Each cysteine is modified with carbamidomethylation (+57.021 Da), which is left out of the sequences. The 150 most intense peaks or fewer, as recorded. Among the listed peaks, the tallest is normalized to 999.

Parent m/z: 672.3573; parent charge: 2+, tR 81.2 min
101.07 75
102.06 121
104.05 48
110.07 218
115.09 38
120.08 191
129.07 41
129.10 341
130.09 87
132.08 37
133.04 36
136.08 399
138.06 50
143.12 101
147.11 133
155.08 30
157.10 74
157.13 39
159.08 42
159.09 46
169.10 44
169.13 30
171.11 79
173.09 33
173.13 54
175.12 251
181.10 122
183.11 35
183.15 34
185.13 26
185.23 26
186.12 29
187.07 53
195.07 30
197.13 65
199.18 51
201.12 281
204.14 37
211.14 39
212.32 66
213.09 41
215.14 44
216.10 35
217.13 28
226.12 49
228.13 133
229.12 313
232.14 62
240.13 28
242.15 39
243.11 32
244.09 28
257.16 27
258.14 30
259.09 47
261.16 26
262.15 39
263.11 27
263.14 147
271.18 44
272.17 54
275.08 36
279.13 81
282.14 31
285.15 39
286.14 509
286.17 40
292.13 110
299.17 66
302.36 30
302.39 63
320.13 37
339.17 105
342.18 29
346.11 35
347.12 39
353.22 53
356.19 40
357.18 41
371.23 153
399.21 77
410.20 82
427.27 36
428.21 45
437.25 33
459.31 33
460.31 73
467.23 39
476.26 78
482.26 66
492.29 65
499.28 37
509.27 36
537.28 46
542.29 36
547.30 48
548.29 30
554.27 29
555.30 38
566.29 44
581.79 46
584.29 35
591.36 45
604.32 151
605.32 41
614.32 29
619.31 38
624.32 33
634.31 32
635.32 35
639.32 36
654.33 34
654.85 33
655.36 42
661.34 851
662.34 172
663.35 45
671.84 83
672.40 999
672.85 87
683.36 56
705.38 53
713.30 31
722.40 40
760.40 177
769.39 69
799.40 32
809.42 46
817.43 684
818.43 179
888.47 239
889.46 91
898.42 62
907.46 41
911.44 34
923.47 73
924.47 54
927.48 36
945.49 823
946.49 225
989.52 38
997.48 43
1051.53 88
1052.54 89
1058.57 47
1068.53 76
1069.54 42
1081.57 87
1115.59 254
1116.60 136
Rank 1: VEGLGAGVGGAGRPF (99%)
Molecular formula: C59H94N18O18; Theoretical neutral mass: 1342.6993 Da; Share of listed intensity explained: 51%; Bond coverage: 11 of 14; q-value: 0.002; Specificity: one end was not made by the enzyme; Residues whose order the peaks leave open: V1-E2, G12-R13, P14-F15
What each peak is: 661.34 is y(7), 945.49 is y(11), 817.43 is y(9), 286.14 is b(3), 129.10 is int GV-CO, 229.12 is b(2), 201.12 is a(2), 1115.59 is y(13), 888.47 is y(10), 946.49 is y(11)+i, 120.08 is immonium F, 818.43 is y(9)+i, 760.40 is y(8), 662.34 is y(7)+i, 604.32 is y(6), 263.14 is y(2), 1116.60 is y(13)+i, 228.13 is int GLG, 102.06 is immonium E, 143.12 is int GL-CO, 889.46 is y(10)+i, 1081.57 is b(13), 171.11 is int GL, 476.26 is y(4), 101.07 is int GA-CO, 157.10 is int GV, 299.17 is int GLGA, 187.07 is int EG, 547.30 is y(5), 1058.57 is y(12), 663.35 is y(7)+2i, 566.29 is b(7)-H2O, 159.08 is int EG-CO, 605.32 is y(6)+i, 129.07 is int GA, 907.46 is b(12)-H2O, 357.18 is int EGLG, 242.15 is int LGA, 285.15 is int GAGV, 509.27 is b(6)-H2O, 243.11 is int GGAG, 258.14 is a(3), 548.29 is y(5)+i, 614.32 is y(14)-NH3^2

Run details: The study covers Mus musculus and Rattus norvegicus. Sample details: material: brain membrane fraction; treatment: none (input membranes); method: Q Exactive HF-X, HCD top25. Protease for the digest: trypsin. Fragment ions were generated by HCD.